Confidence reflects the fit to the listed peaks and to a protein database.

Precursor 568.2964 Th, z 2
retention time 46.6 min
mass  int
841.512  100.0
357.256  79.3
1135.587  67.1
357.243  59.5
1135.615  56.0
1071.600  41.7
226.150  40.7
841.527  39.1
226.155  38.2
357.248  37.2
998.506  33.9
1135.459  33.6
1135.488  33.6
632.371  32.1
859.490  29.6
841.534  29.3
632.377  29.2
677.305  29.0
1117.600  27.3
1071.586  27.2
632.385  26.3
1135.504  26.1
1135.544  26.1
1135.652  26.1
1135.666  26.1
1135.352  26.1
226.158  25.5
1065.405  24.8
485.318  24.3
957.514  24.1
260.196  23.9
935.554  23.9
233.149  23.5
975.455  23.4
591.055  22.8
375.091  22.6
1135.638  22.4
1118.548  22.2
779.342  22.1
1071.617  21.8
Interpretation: M[Oxidation]ENIFQPKL
Chance of being right: 0.90
Alternative assignments: none close
PTMs: oxidation on M1 | Calculated monoisotopic mass: 1134.5743 Da | Precursor error: +3.4 ppm | Explained intensity: 11% | Backbone bonds with an ion: 4 of 8 | Protein match: Dynein axonemal intermediate chain 4 (DNAI4, Q5VTH9) | Protein positions: 412-420 | Order taken from the database: M1-E2, N3-I4, F5-Q6, K8-L9
Matched peaks: y(3) (357.248), y(7) (859.490), y(5) (632.377), y(2) (260.196), b(6) (779.342)

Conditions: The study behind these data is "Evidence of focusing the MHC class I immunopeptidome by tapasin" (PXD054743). The sample analysed here came from Homo sapiens. Experimental condition: strain: LCL 721.220; material: B-lymphoblast cell line; genotype: HLA-B*44:05 with tapasin; extract: MHC class I immunoaffinity purified peptides, acid eluted; fraction: 4. Sample preparation did not include digestion with a protease. Data acquired on TripleTOF 5600.